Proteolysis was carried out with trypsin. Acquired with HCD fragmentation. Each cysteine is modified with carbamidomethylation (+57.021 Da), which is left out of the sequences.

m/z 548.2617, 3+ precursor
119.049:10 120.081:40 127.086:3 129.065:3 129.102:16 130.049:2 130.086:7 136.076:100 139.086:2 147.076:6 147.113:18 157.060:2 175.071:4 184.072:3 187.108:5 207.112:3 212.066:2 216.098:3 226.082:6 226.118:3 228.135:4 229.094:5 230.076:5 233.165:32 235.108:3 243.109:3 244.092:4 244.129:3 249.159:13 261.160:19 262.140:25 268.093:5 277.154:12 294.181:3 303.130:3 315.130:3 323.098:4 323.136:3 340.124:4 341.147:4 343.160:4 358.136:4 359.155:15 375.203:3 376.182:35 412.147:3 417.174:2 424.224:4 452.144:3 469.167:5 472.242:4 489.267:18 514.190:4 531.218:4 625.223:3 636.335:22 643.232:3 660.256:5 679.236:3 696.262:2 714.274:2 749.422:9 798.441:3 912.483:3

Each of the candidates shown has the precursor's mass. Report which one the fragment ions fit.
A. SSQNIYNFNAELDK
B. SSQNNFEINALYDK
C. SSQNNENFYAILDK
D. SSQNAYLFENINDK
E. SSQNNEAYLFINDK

Candidate E: SSQNNEAYLFINDK. b and y ions that find a matching peak: 5 for A, 6 for B, 7 for C, 7 for D and 12 for E.

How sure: 0.99
Assigned peaks:
  136.076 immonium Y
  120.081 immonium F
  376.182 y3+
  233.165 int LF-CO
  262.140 y2+
  636.335 y5+
  261.160 int LF
  147.113 y1+
  489.267 y4+
  129.102 y1-H2O+
  359.155 y3-NH3+
  249.159 int YL-CO
  277.154 int YL
  749.422 y6+
  130.086 y1-NH3+
  226.082 int NE-H2O
  147.076 a2+
  229.094 int NN
  660.256 b6+
  230.076 int ND
  514.190 b5-NH3+
  343.160 int IND
  424.224 int YLF
  358.136 int NNE
  175.071 b2+
  340.124 int NNE-H2O
  531.218 b5+
  244.092 int NE
  228.135 int IN
  472.242 y4-NH3+
  912.483 y7+
  207.112 int AY-CO
  243.109 int QN
  216.098 int SQ
  643.232 b6-NH3+
  244.129 y2-H2O+
  315.130 int NEA
  375.203 int FIN
  235.108 int AY
  303.130 b3+
  157.060 b2-H2O+
  417.174 b4+
  714.274 b7-NH3+